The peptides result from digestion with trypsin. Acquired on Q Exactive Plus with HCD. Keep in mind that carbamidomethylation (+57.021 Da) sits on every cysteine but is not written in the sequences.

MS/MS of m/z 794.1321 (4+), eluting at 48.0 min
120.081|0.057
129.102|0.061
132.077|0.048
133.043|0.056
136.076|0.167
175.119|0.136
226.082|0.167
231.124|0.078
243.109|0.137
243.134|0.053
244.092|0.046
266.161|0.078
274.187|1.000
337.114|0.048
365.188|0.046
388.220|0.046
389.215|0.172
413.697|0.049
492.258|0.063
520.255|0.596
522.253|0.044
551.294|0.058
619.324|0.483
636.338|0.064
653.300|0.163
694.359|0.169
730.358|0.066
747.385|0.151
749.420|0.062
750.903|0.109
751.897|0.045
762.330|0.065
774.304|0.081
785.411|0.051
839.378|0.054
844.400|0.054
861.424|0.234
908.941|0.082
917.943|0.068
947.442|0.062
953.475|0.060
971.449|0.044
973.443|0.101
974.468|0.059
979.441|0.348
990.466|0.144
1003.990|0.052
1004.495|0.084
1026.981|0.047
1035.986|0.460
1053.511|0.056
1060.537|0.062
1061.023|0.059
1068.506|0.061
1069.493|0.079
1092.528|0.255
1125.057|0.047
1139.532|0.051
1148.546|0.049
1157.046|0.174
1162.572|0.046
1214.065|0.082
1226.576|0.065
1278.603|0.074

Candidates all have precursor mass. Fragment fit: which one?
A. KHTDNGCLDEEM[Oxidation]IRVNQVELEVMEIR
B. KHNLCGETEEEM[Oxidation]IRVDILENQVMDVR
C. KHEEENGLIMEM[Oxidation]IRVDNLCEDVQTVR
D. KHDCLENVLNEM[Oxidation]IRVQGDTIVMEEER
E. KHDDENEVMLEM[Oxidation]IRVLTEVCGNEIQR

B, that is, KHNLCGETEEEM[Oxidation]IRVDILENQVMDVR. The matched b and y ions number 3 for A, 16 for B, 4 for C, 3 for D and 2 for E.

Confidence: 99%
Fragment assignments: Imm-C(cam) 133.043; y1 175.119; int EN-H2O 226.082; int NQ 243.109; int LE 243.134; int EN 244.092; b2 266.161; y2 274.187; y6-H2O++ 365.188; y3 389.215; y4 520.255; y5 619.324; b16+++ 653.300; y6-NH3 730.358; y6 747.385; y13-NH3++ 785.411; b7 839.378; y7-NH3 844.400; y7 861.424; y8-NH3 973.443; b16++ 979.441; y8 990.466; b17-H2O++ 1026.981; b17++ 1035.986; b18++ 1092.528; b19-NH3++ 1148.546; b19++ 1157.046; b20++ 1214.065